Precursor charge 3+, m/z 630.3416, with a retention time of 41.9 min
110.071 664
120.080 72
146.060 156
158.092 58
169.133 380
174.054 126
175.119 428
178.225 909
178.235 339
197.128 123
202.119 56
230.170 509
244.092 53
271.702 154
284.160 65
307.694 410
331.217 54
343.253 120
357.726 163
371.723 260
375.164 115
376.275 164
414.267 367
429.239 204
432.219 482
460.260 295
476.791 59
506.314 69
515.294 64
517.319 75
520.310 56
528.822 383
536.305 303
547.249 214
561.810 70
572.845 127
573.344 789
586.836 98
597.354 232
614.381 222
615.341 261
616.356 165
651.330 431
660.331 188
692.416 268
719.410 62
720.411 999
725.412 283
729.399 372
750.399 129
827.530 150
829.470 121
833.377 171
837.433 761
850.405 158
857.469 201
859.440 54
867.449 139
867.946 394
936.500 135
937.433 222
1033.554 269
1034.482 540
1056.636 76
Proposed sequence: (tmt)-IRDQLPSW(kyn)IDQER 90%
Modifications: a TMT 6/10/11-plex tag on the N-terminus and oxidation to kynurenine on W8
Monoisotopic mass: 1888.0006 Da
Share of listed intensity explained: 33%
Cleavages seen: 10 of 12
Protein: Cytoplasmic dynein 2 heavy chain 1 (Dync2h1, Q9JJ79)
Taxon: Rattus norvegicus
Observed mass: 1888.003 Da
Order taken from the database: R2-D3, Q11-E12
Annotated peaks: 1034.482 y8; 230.170 intact tag; 432.219 y3; 175.119 y1; 307.694 b3++; 729.399 b10++; 725.412 b4-NH3; 615.341 b8++; 371.723 b4++; 597.354 b3-NH3; 937.433 y7; 614.381 b3; 547.249 y4; 660.331 y5; 833.377 y6-NH3; 850.405 y6; 343.253 b1; 375.164 int. PSW(kyn); 476.791 b6++; 158.092 y1-NH3; 520.310 b7++

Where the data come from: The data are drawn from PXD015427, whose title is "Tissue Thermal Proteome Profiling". In terms of species, the sample is from Rattus norvegicus. Digestion: trypsin. Instrument: Q Exactive (fragmentation by HCD).